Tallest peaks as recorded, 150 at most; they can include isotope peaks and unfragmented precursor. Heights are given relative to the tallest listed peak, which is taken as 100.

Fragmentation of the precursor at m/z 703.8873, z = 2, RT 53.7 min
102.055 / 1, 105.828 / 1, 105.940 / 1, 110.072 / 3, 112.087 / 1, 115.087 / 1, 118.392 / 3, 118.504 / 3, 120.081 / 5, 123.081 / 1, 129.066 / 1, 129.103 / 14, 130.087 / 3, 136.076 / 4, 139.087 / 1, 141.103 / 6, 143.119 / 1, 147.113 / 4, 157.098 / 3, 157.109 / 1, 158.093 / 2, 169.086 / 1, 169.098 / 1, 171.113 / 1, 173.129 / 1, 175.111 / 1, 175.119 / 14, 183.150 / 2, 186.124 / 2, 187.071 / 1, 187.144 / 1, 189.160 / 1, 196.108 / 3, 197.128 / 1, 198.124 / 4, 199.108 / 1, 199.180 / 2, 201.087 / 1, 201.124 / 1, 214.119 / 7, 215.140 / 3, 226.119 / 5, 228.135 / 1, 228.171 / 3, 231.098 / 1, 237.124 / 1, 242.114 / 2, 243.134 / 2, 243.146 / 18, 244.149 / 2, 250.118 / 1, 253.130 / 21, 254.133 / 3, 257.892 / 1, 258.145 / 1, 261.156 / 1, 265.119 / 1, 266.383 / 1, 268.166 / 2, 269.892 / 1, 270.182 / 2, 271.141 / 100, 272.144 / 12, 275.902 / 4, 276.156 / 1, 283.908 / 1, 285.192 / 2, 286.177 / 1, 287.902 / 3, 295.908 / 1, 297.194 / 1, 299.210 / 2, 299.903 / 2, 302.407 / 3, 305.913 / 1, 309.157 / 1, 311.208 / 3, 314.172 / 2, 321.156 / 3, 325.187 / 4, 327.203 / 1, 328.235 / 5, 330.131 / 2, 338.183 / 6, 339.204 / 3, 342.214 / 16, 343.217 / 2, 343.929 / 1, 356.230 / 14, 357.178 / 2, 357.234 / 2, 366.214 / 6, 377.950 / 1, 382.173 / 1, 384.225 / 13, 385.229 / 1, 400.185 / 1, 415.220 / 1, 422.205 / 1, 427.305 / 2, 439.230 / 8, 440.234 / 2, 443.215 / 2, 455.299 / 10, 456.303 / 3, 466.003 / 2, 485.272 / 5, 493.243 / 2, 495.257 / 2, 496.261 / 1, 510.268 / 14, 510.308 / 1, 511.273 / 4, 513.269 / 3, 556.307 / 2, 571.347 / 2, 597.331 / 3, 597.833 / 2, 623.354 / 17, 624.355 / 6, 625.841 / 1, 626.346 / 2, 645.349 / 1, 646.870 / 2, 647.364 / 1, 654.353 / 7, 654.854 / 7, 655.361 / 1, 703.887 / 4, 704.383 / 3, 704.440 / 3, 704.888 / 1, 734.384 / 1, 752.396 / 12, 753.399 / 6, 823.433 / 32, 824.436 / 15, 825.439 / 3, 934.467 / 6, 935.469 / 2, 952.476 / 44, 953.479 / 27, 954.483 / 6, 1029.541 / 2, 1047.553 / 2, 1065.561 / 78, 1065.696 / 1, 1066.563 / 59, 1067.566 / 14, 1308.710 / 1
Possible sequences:
1. VK[GG]LEAEIATYR (prob. 0.99)
Chemical formula: C62H103N17O20
Calculated monoisotopic mass: 1405.7565 Da
Precursor error: +2.5 ppm
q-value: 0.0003
Identified fragments: {"175.12": "y(1)", "338.18": "y(2)", "439.23": "y(3)", "510.27": "y(4)", "623.35": "y(5)", "752.40": "y(6)", "823.43": "y(7)", "952.48": "y(8)", "1065.56": "y(9)", "654.35": "y(10)^2", "342.21": "b(2)", "455.30": "b(3)", "157.11": "y(1)-H2O", "158.09": "y(1)-NH3", "321.16": "y(2)-NH3", "422.21": "y(3)-NH3", "493.24": "y(4)-NH3", "734.38": "y(6)-H2O", "934.47": "y(8)-H2O", "1047.55": "y(9)-H2O", "645.35": "y(10)-H2O^2", "325.19": "b(2)-NH3", "427.31": "a(3)", "703.89": "precursor^2", "201.09": "int(EA)", "215.14": "int(LE-CO)", "237.12": "int(TY-CO)", "243.13": "int(LE)", "265.12": "int(TY)", "268.17": "int(IAT-H2O)", "286.18": "int(IAT)", "314.17": "int(LEA)", "328.24": "int(K[GG]L-CO)", "330.13": "int(EAE)", "356.23": "int(K[GG]L)", "415.22": "int(EIAT)", "443.22": "int(LEAE)", "485.27": "int(K[GG]LE)", "556.31": "int(K[GG]LEA)", "102.06": "Imm-E", "112.09": "Imm-R-NH3", "136.08": "Imm-Y", "343.22": "b(2) M+1", "357.23": "int(K[GG]L) M+1", "440.23": "y(3) M+1", "456.30": "b(3) M+1", "511.27": "y(4) M+1", "624.36": "y(5) M+1", "654.85": "y(10)^2 M+1", "655.36": "y(10)^2 M+2", "704.38": "precursor^2 M+1", "704.89": "precursor^2 M+2", "753.40": "y(6) M+1", "824.44": "y(7) M+1", "825.44": "y(7) M+2", "935.47": "y(8)-H2O M+1", "953.48": "y(8) M+1", "954.48": "y(8) M+2", "1066.56": "y(9) M+1", "1067.57": "y(9) M+2"}

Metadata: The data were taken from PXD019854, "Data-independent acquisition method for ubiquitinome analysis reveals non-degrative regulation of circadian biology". The sample derives from Homo sapiens. The sample: strain: U2OS; material: cells; treatment: MG132 (proteasome inhibitor); dose: 10 µM; time: 4 h; medium: DMEM with 10% fetal bovine serum; extract: diGly (K-ε-GG) antibody enrichment; fraction: pool P2. Digested with trypsin. For these measurements the instrument was Q Exactive and fragmentation was done by HCD.